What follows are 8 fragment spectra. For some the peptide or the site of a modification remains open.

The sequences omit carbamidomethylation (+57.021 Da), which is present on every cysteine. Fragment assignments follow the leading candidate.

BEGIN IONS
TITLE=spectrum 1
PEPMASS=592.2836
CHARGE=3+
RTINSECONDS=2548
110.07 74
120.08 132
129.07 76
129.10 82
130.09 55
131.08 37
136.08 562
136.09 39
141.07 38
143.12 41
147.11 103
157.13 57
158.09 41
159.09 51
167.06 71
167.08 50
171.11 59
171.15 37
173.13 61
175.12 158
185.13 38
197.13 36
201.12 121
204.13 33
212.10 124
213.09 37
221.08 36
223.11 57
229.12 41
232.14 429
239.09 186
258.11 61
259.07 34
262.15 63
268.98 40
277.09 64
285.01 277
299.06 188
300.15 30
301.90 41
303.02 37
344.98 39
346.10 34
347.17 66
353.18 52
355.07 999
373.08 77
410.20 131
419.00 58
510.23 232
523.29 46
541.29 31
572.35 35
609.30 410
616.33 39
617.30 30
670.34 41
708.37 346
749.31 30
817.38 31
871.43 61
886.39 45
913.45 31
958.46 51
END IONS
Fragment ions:
175.12,y1 +R
232.14,y2 +G
347.17,y3 +D
510.23,y4 +Y
609.30,y5 +V
708.37,y6 +V
871.43,y7 +Y
958.46,y8 +S
258.11,b2 +EQ
541.29,b5 +LGL
670.34,b6 +E
817.38,b7 +M[Oxidation]
158.09,y1-NH3
353.18,b3-H2O
410.20,b4-H2O
523.29,b5-H2O
886.39,b8-H2O
143.12,int. LG-CO
171.11,int. LG
259.07,int. EM[Oxidation]-H2O
277.09,int. EM[Oxidation]
300.15,int. GLE
136.08,imm. Y
Hits:
* EQLGLEM[Oxidation]SYVVYDGR, 0.99

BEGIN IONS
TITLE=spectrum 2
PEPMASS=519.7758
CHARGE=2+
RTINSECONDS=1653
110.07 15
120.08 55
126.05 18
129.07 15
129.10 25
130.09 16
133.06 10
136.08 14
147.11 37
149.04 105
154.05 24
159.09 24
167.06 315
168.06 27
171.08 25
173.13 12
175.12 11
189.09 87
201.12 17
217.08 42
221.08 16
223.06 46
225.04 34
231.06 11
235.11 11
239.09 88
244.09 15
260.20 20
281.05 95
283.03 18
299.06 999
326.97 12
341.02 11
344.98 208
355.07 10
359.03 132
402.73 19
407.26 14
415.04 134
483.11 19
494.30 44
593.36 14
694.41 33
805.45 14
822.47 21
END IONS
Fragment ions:
147.11,y1 +K
260.20,y2 +I
407.26,y3 +F
494.30,y4 +S
593.36,y5 +V
694.41,y6 +T
822.47,y7 +Q
217.08,b2 +SE
129.10,y1-H2O
130.09,y1-NH3
805.45,y7-NH3
402.73,y7-H2O(2+)
189.09,a2
120.08,imm. F
Hits:
* SEQTVSFIK, 0.90

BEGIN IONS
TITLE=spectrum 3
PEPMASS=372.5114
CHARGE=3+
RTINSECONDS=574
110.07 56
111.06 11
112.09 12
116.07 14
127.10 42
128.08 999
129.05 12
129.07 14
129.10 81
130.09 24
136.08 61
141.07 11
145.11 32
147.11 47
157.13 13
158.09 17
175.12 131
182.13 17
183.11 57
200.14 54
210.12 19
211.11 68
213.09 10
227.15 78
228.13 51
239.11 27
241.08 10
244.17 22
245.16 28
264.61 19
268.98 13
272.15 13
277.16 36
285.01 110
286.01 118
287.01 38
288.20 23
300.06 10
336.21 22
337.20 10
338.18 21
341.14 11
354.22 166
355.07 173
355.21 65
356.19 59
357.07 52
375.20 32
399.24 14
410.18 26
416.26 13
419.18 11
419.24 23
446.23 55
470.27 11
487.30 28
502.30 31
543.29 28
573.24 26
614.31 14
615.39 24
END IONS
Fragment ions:
175.12,y1 +R
375.20,y3 +AE
446.23,y4 +A
543.29,y5 +P
272.15,y5(2+)
239.11,b2 +TH
410.18,b4 +GN
573.24,b5 +Y
158.09,y1-NH3
111.06,b2-H2O(2+)
110.07,imm. H
112.09,imm. R-NH3
136.08,imm. Y
Hits:
* THGNYPAAER, 0.90

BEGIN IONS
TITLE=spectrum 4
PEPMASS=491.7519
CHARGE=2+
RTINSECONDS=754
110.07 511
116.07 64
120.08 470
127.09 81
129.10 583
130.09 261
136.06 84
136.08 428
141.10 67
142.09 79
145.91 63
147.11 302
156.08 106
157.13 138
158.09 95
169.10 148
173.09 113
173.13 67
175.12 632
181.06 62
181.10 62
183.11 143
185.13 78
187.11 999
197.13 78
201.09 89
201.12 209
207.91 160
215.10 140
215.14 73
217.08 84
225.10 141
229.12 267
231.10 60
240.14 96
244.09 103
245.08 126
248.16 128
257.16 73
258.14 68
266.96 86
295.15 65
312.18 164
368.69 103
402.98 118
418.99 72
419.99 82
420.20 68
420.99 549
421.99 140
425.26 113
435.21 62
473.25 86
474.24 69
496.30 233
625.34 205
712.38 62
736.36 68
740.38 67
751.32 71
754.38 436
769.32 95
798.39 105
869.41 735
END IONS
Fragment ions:
175.12,y1 +R
312.18,y2 +H
425.26,y3 +I
496.30,y4 +A
625.34,y5 +E
754.38,y6 +E
869.41,y7 +D
435.21,y7(2+)
229.12,b2 +ID
158.09,y1-NH3
295.15,y2-NH3
240.14,y4-NH3(2+)
736.36,y6-H2O
368.69,y6-H2O(2+)
201.12,a2
110.07,imm. H
Hits:
* IDEEAIHR, 0.50
* IDEEALHR, 0.50

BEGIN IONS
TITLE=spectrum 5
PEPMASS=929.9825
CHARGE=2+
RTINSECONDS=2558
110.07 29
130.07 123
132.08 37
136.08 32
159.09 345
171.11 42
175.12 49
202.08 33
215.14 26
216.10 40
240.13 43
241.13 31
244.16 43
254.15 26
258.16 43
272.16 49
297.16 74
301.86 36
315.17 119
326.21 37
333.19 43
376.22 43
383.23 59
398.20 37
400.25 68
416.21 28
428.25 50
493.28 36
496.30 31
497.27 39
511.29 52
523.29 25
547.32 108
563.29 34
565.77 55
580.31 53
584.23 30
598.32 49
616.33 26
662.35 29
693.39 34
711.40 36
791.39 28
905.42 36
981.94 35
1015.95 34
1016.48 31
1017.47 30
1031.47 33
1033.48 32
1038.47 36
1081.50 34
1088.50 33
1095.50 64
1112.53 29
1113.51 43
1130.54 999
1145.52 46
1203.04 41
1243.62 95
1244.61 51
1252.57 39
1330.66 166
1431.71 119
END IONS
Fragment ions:
175.12,y1 +R
333.19,y3 +SA
547.32,y5 +TL
662.35,y6 +D
791.39,y7 +E
905.42,y8 +N
1033.48,y9 +Q
1130.54,y10 +P
565.77,y10(2+)
1243.62,y11 +L
1330.66,y12 +S
1431.71,y13 +T
315.17,b4
428.25,b5 +L
616.33,b7 +TS
1016.48,y9-NH3
1112.53,y10-H2O
1113.51,y10-NH3
240.13,b3-H2O
297.16,b4-H2O
511.29,b6-H2O
598.32,b7-H2O
711.40,b8-H2O
400.25,a5
171.11,int. GI
215.14,int. LT
254.15,int. GLT-H2O
272.16,int. GLT
584.23,int. PQNED
Hits:
* SGIGLTSLPQNEDTLSAR, 0.99

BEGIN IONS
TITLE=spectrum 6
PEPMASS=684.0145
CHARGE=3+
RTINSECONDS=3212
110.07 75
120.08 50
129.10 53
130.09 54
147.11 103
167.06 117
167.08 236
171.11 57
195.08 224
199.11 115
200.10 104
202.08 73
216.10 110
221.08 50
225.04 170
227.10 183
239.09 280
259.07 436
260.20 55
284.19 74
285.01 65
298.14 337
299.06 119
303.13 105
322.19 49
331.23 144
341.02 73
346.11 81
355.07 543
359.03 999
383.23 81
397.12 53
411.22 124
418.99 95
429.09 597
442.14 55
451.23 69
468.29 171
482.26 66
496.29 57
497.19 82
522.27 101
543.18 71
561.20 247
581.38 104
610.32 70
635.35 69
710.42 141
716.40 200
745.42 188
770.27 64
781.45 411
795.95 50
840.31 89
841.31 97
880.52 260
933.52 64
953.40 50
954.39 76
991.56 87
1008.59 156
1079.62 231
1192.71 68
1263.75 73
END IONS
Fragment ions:
147.11,y1 +K
260.20,y2 +L
331.23,y3 +A
468.29,y4 +H
581.38,y5 +L
710.42,y6 +E
781.45,y7 +A
880.52,y8 +V
1008.59,y9 +Q
1079.62,y10 +A
1192.71,y11 +L
1263.75,y12 +A
745.42,y14(2+) +PE
795.95,y15(2+) +T
259.07,b2 +[Gln->pyro-Glu]-QM[Oxidation]
346.11,b3 +S
561.20,b5 +NT
129.10,y1-H2O
130.09,y1-NH3
991.56,y9-NH3
496.29,y9-NH3(2+)
195.08,b2-CH4SO
442.14,b4-H2O
543.18,b5-H2O
770.27,b7-NH3
840.31,b8-H2O
841.31,b8-NH3
953.40,b9-H2O
954.39,b9-NH3
298.14,int. PEA
303.13,int. SNT
322.19,int. LHA
411.22,int. PEAL
451.23,int. AELH
482.26,int. PEALA
610.32,int. PEALAQ
110.07,imm. H
Hits:
* [Gln->pyro-Glu]-QM[Oxidation]SNTPEALAQVAELHALK, 0.99

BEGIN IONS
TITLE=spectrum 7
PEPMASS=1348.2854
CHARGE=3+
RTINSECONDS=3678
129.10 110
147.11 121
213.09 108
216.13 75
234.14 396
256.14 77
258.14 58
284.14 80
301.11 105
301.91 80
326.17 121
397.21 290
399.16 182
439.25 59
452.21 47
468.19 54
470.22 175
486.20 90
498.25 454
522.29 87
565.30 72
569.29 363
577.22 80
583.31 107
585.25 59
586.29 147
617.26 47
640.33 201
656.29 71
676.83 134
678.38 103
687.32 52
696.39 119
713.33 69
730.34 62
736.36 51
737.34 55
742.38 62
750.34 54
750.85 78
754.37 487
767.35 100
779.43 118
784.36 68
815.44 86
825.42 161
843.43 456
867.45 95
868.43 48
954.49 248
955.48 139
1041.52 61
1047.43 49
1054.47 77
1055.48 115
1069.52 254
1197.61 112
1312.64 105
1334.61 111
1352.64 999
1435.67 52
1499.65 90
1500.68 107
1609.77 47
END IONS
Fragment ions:
147.11,y1 +K
234.14,y2 +S
397.21,y3 +Y
498.25,y4 +T
569.29,y5 +A
640.33,y6 +A
754.37,y7 +N
867.45,y8 +I
954.49,y9 +S
1069.52,y10 +D
1352.64,y12 +PW
676.83,y12(2+)
750.34,y13(2+) +M[Oxidation]
258.14,b3 +GVT
470.22,b5 +PD
583.31,b6 +I
696.39,b7 +L
843.43,b8 +M[Oxidation]
1041.52,b10 +PT
1197.61,b12 +GV
1312.64,b13 +D
1609.77,b16 +PAE
216.13,y2-H2O
736.36,y7-H2O
737.34,y7-NH3
1435.67,y13-CH4SO
452.21,b5-H2O
565.30,b6-H2O
678.38,b7-H2O
779.43,b8-CH4SO
825.42,b8-H2O
129.10,a2
213.09,int. PD
256.14,int. PW-CO
284.14,int. PW
301.11,int. DNA
326.17,int. PDI
399.16,int. PWD
486.20,int. PWDS
585.25,int. PAETGE
586.29,int. PDILM[Oxidation]
750.85,y13(2+) isotope
Hits:
* GVTPDILM[Oxidation]PTGVDPAETGEAFEDNAM[Oxidation]PWDSINAATYSK, 0.99

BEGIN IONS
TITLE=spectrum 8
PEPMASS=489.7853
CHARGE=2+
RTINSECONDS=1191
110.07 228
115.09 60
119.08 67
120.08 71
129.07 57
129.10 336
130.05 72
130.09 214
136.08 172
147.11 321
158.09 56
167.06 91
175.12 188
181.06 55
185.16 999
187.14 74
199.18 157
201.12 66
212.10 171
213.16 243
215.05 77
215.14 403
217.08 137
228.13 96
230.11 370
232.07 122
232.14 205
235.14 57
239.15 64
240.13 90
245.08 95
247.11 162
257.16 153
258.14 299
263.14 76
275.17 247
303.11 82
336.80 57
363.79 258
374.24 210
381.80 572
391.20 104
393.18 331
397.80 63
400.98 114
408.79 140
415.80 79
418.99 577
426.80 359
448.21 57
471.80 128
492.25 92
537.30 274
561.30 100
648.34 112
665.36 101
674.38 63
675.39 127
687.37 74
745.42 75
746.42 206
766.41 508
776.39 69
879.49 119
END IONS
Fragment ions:
147.11,y1 +K
275.17,y2 +Q
374.24,y3 +V
537.30,y4 +Y
665.36,y5 +Q
766.41,y6 +T
879.49,y7 +L
213.16,b2 +VL
129.10,y1-H2O
130.09,y1-NH3
257.16,y2-H2O
258.14,y2-NH3
648.34,y5-NH3
687.37,b6-NH3
185.16,a2
391.20,int. QYV
393.18,int. TQY
492.25,int. TQYV
136.08,imm. Y
Hits:
* VLTQYVQK, 0.99

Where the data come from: Protease for the digest: trypsin. MS2 spectra: HCD, acquired on Q Exactive.